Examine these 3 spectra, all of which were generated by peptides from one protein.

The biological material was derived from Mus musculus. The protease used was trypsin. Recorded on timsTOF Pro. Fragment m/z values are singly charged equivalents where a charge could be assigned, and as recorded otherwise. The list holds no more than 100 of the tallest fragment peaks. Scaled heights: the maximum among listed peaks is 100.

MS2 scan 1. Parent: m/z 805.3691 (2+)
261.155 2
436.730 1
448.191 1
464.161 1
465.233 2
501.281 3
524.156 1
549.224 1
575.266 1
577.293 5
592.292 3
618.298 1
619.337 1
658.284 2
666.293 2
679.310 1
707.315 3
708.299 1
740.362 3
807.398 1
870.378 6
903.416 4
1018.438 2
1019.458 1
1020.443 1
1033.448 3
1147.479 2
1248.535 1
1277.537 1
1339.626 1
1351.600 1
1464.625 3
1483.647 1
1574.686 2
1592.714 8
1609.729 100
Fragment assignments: 261.155 -> y2; 575.266 -> b5-NH3; 577.293 -> y5; 592.292 -> b5; 666.293 -> b11-H2O²⁺; 707.315 -> b6; 740.362 -> y6; 870.378 -> b7; 903.416 -> y7; 1018.438 -> y8; 1033.448 -> b8; 1147.479 -> b9; 1248.535 -> b10; 1277.537 -> y10; 1464.625 -> y12-NH3; 1609.729 -> precursor
Candidate: KGFC[+57.0215]VDYYNTTNK
Match probability: 99%

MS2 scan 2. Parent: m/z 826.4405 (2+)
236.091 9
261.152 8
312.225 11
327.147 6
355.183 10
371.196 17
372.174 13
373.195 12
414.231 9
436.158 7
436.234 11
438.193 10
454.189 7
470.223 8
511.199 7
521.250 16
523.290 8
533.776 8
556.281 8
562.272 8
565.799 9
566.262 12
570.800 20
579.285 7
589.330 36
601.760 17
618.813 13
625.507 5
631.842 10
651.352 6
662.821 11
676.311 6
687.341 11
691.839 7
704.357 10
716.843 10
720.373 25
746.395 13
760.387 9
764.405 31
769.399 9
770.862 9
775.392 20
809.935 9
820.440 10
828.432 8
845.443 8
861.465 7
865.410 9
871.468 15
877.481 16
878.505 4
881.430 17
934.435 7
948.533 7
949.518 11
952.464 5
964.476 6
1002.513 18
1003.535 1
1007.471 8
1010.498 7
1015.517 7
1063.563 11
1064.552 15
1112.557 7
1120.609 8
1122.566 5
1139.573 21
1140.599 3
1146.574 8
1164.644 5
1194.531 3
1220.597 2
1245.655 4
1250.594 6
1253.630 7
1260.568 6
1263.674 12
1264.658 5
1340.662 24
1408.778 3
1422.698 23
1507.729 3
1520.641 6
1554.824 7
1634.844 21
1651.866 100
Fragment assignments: 261.152 -> y2; 312.225 -> b3; 436.234 -> y8-NH3²⁺; 589.330 -> y5; 618.813 -> y11-NH3²⁺; 687.341 -> y6-NH3; 704.357 -> y6; 720.373 -> y13²⁺; 746.395 -> b7-H2O; 764.405 -> b7; 775.392 -> y7; 871.468 -> y8-NH3; 877.481 -> b8; 948.533 -> b9; 1002.513 -> y9; 1063.563 -> b10; 1122.566 -> y10-NH3; 1139.573 -> y10; 1146.574 -> b11-H2O; 1245.655 -> b12-H2O; 1253.630 -> y11; 1263.674 -> b12; 1340.662 -> y12; 1422.698 -> y13-NH3; 1651.866 -> precursor
Candidate: VIVSNHNLADTVQNK
Match probability: 99%

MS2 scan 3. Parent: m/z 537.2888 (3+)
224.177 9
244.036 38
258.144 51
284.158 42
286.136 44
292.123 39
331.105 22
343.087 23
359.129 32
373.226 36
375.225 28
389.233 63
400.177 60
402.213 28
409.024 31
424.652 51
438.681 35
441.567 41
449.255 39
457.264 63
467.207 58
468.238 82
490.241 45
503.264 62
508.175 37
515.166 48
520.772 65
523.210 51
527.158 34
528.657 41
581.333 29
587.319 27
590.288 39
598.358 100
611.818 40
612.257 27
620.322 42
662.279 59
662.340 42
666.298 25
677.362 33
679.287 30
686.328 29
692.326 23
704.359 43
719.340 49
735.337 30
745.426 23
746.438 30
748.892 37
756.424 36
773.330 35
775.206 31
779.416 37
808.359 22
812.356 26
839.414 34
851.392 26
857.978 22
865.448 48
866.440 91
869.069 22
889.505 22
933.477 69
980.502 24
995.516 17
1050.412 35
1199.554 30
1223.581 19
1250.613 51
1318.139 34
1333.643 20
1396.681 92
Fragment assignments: 224.177 -> b2-H2O; 258.144 -> y2-H2O; 389.233 -> y3; 468.238 -> b4-NH3; 581.333 -> b5-NH3; 598.358 -> b5; 611.818 -> y10-NH3²⁺; 620.322 -> y10²⁺; 677.362 -> y5; 745.426 -> b6; 748.892 -> y12²⁺; 865.448 -> y7
Candidate: LKENLFSTC[+57.0215]KLEK
Match probability: 99%

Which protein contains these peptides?
A-kinase anchor protein 3 (Akap3, O88987).

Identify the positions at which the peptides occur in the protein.
KGFCVDYYNTTNK (80-92), LKENLFSTCKLEK (433-445), VIVSNHNLADTVQNK (768-782).

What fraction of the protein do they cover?
41 of 864 residues covered (5%).